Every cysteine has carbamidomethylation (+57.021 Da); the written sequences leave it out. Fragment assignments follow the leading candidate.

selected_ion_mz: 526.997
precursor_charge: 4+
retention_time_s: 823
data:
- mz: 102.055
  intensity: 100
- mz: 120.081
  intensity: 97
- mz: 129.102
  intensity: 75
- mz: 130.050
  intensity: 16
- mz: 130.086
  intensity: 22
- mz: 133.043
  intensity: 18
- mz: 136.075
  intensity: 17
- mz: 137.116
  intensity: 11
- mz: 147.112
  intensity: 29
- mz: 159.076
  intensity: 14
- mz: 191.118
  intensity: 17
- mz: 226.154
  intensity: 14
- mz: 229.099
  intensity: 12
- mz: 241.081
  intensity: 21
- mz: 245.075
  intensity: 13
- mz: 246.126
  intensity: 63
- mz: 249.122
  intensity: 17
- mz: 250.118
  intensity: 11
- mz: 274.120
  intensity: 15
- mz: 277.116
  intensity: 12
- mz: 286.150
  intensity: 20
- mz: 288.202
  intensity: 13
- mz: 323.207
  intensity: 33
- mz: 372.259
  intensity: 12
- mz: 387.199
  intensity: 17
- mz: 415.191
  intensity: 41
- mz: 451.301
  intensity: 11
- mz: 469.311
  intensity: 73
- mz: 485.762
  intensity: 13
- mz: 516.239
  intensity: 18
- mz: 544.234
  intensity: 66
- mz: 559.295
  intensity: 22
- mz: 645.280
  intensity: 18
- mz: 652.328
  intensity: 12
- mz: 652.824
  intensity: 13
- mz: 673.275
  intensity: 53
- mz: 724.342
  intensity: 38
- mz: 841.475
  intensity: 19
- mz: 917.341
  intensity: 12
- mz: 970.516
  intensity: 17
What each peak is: 147.112 -> y1 +K | 372.259 -> y3 +PK | 469.311 -> y4 +P | 841.475 -> y7 +DEK | 970.516 -> y8 +E | 485.762 -> y8++ | 559.295 -> y9++ +F | 652.328 -> y11++ +DA | 286.150 -> b2 +RE | 415.191 -> b3 +E | 544.234 -> b4 +E | 673.275 -> b5 +E | 917.341 -> b7 +ED | 129.102 -> y1-H2O | 130.086 -> y1-NH3 | 451.301 -> y4-H2O | 387.199 -> a3 | 516.239 -> a4 | 645.280 -> a5 | 226.154 -> internal KP | 245.075 -> internal ED | 249.122 -> internal FE-CO | 277.116 -> internal FE | 323.207 -> internal KPP | 102.055 -> immonium E | 120.081 -> immonium F | 652.824 -> y11++ M+1
Candidate: REEEEEDAFEDEKPPKK
Confidence in the match: very strong
Competing matches: none
Mods: none | Chemical formula: C89H137N23O36 | Cleavages seen: 12 of 16 | Source protein: DNA repair protein complementing XP-C cells (XPC, Q01831) | Position in protein: 29-45 | Precursor neutral mass: 2103.959 Da

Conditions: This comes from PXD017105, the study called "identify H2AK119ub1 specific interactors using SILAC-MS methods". The analysed material came from Homo sapiens. Sample conditions: strain: HEK293T; material: nuclear extract pull-down; extract: mononucleosome pull-down, in-gel digest; bait: H2AK119ub1 mononucleosome and unmodified H2A mononucleosome mixed. The proteins had been digested by trypsin. Fragmentation was carried out by HCD, with Q Exactive as the instrument.